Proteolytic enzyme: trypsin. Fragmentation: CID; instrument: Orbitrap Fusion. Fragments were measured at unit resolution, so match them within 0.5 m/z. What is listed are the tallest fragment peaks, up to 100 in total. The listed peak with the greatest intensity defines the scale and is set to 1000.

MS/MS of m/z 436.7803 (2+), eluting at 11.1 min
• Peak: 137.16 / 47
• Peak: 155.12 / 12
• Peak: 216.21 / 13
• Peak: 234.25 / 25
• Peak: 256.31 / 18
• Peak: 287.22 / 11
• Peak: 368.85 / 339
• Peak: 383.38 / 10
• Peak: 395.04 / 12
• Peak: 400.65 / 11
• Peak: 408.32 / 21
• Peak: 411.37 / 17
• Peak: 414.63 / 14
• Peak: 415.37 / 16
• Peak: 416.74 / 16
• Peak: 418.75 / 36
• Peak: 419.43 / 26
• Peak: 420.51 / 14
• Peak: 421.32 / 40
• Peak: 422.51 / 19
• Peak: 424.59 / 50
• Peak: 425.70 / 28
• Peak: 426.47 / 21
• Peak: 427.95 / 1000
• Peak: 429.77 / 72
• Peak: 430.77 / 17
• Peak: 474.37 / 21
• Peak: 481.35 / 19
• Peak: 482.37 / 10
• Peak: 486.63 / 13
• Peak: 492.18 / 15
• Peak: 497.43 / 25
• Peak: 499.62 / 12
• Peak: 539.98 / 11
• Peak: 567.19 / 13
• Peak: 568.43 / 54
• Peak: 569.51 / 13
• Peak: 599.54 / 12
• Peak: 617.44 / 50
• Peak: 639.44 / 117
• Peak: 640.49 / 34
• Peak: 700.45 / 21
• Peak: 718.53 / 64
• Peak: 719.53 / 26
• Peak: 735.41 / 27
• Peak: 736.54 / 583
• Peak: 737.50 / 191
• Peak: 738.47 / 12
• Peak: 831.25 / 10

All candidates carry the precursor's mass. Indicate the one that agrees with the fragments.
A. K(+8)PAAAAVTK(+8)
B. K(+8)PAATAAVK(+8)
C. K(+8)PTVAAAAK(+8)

K(+8)PAAAAVTK(+8), labeled A. Matched b and y ions per candidate: 11 for A, 8 for B and 6 for C.

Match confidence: 0.99
Annotated peaks: 137.16 -> y1-18, 234.25 -> b2, 368.85 -> y8^2, 408.32 -> y4-18, 419.43 -> a5, 427.95 -> precursor-18^2, 497.43 -> y5, 568.43 -> y6, 569.51 -> y6+i, 617.44 -> b7, 639.44 -> y7, 640.49 -> y7+i, 700.45 -> b8-18, 736.54 -> y8, 737.50 -> y8+i